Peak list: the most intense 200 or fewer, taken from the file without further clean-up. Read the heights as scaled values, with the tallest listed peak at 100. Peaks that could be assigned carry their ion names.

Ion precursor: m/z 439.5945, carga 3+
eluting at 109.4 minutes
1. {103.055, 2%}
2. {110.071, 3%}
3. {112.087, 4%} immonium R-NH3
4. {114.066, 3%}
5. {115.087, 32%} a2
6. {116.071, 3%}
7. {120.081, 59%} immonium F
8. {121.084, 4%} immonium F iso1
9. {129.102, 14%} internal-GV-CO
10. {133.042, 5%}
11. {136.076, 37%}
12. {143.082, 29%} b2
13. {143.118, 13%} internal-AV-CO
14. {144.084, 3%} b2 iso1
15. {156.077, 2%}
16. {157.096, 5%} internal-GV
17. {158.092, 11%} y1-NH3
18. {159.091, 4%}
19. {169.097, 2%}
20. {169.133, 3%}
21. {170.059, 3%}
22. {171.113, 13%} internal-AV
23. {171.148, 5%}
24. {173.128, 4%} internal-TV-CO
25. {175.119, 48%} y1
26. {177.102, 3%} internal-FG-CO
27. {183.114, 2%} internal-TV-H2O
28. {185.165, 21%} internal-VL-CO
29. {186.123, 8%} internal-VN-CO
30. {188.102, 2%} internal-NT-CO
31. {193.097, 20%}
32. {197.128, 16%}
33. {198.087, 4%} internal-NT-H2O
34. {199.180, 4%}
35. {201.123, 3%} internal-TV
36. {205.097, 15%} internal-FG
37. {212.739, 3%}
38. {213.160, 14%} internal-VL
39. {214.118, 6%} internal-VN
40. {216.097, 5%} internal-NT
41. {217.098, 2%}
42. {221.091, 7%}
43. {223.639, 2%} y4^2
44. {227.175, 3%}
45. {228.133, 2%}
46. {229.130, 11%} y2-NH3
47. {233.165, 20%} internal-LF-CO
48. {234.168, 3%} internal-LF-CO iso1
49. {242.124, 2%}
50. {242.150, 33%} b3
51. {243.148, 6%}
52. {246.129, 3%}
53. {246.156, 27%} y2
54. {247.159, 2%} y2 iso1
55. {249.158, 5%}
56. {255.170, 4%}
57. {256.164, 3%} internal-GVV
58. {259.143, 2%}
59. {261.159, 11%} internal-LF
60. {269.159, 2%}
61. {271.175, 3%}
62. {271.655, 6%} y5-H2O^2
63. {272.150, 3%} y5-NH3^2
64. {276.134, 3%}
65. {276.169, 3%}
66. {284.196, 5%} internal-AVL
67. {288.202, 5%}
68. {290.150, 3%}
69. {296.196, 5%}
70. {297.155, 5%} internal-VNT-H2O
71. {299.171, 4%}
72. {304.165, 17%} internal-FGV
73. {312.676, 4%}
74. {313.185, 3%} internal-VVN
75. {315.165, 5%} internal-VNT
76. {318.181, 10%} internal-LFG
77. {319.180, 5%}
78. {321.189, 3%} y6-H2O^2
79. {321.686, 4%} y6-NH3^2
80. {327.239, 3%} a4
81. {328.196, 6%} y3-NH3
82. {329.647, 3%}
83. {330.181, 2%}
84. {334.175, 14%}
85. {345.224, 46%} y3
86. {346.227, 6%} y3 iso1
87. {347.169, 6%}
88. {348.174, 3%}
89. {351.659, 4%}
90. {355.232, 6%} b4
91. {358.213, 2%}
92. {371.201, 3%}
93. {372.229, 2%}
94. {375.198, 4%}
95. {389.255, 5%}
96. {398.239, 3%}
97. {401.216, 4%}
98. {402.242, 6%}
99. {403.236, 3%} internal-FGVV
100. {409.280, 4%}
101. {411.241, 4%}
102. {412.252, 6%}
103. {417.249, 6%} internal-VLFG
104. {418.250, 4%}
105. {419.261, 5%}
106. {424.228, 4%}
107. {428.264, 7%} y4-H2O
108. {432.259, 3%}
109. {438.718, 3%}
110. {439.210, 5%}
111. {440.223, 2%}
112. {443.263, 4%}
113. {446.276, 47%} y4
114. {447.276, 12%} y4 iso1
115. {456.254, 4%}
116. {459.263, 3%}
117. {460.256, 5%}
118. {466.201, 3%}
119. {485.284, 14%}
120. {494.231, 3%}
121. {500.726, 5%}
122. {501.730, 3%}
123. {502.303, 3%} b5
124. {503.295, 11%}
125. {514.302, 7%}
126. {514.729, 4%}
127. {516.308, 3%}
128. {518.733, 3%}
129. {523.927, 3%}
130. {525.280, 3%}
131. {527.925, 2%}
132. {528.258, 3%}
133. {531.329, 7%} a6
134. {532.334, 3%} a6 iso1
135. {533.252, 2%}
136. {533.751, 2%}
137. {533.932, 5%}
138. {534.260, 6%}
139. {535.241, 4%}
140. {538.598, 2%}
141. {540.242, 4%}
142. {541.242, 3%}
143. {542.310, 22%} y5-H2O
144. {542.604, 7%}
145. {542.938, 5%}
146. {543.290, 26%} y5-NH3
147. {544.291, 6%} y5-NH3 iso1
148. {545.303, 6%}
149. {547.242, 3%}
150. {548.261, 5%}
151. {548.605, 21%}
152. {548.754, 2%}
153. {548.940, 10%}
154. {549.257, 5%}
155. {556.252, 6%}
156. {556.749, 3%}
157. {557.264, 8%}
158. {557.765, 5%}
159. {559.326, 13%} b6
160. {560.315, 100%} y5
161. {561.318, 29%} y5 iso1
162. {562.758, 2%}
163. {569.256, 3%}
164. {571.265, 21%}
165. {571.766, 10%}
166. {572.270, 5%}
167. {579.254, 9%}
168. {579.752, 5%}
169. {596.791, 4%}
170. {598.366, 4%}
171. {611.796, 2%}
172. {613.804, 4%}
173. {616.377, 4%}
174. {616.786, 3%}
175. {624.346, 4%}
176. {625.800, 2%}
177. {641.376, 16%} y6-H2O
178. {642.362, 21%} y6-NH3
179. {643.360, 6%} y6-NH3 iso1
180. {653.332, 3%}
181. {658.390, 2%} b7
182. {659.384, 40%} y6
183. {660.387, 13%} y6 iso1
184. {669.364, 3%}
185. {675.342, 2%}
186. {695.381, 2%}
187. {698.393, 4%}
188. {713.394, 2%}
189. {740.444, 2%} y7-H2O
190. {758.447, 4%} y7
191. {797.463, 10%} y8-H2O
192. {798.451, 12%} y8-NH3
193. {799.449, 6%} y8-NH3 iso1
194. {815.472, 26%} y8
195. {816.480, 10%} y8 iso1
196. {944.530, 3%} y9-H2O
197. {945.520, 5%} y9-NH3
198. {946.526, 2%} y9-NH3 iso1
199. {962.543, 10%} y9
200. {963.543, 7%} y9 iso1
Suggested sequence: AAVLFGVVNTVAR
Certainty: confident
PTMs: none
Chemical formula: C60H101N17O16
Theoretical neutral mass: 1315.7612 Da
Share of listed intensity explained: 64%
Protein's organism: Mus musculus
Observed mass: 1315.762 Da
Residues the ladder does not order: none

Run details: Sample organism: Mus musculus. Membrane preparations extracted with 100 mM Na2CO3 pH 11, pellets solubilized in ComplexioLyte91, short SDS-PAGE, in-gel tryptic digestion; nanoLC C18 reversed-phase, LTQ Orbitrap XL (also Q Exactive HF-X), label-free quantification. Experimental condition: genotype: wild type; material: heart; extract: integral membrane fraction (carbonate-extracted); time: adult. The digest was prepared with trypsin.